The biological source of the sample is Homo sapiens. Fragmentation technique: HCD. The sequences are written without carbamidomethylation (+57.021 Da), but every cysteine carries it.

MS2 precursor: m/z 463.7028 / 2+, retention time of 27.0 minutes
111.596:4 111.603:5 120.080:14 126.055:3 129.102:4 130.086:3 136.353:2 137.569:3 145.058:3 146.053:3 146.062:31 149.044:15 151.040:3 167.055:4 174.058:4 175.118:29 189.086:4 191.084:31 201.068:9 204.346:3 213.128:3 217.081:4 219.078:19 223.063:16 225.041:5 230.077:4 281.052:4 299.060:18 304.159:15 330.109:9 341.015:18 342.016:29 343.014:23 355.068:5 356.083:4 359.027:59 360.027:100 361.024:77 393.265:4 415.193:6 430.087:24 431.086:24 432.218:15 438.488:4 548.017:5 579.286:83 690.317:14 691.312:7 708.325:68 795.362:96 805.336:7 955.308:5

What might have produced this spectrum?
MSEFQER
Estimated probability: 0.99

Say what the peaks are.
mz,ion
175.118,y(1)+ +R
304.159,y(2)+ +E
432.218,y(3)+ +Q
579.286,y(4)+ +F
708.325,y(5)+ +E
795.362,y(6)+ +S
219.078,b(2)+ +MS
415.193,y(3)-NH3+
690.317,y(5)-H2O+
201.068,b(2)-H2O+
330.109,b(3)-H2O+
191.084,a(2)+
189.086,int. SE-CO
217.081,int. SE
120.080,immonium F

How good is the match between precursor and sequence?
The m/z calculates to 463.7055, so the error is -5.7 ppm.

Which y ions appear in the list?
y1, y2, y3, y4, y5 and y6.

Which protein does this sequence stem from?
Mitochondrial disaggregase (CLPB, Q9H078), residues 411 to 417.